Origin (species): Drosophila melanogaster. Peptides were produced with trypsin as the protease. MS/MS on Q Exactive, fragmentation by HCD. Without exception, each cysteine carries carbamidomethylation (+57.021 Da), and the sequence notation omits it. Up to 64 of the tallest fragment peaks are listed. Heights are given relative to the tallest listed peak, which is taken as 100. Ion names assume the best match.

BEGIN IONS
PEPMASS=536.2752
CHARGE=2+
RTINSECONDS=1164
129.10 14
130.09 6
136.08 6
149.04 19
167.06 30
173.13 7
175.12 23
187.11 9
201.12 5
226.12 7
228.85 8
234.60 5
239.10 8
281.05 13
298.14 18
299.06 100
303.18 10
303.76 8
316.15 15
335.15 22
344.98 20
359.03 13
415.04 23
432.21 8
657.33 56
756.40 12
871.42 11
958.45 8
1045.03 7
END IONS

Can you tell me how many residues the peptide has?
The peptide has 9 residues.

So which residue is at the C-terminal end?
That is arginine (R).

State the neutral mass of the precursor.
1070.536 Da, found by subtracting 1.00728 from the m/z and multiplying the difference by 2.

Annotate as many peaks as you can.
175.12	y1
303.18	y2
432.21	y3
657.33	y5
756.40	y6
871.42	y7
958.45	y8
201.12	b2
316.15	b3
298.14	b3-H2O
173.13	a2

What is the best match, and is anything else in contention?
- LSDVPQEQR (almost certain)

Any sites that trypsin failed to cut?
Count: 0.

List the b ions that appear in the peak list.
b2 and b3.

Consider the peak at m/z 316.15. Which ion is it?
Peak at m/z 316.15, assigned b3: the first 3 residues (LSD), charge 1+.

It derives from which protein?
Innexin inx1 (ogre, P27716), residues 216 to 224.